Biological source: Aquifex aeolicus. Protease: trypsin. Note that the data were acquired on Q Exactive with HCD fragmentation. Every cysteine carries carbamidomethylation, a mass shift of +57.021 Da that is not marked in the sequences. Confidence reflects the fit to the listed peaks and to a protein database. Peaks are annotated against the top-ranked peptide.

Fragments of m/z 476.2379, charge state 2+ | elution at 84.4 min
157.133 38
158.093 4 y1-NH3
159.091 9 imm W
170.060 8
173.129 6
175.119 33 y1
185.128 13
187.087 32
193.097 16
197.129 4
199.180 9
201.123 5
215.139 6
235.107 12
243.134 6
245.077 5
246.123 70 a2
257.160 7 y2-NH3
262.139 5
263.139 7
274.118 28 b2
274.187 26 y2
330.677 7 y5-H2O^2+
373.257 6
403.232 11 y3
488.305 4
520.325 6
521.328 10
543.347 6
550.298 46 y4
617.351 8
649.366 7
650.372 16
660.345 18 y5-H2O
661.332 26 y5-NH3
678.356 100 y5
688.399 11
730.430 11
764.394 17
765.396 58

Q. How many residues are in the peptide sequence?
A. 7 amino acid residues.

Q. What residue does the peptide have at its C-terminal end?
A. Arginine, symbol R.

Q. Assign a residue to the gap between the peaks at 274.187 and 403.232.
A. A gap of 129.045 fits glutamate (E), residue mass 129.043.

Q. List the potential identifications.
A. SWQFEVR
Confidence: 98%

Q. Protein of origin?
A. Ferredoxin oxidoreductase alpha subunit (forA1, O67254), residues 257 to 263.

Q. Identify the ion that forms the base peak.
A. m/z 678.356 is y5: the last 5 residues (QFEVR), charge 1+.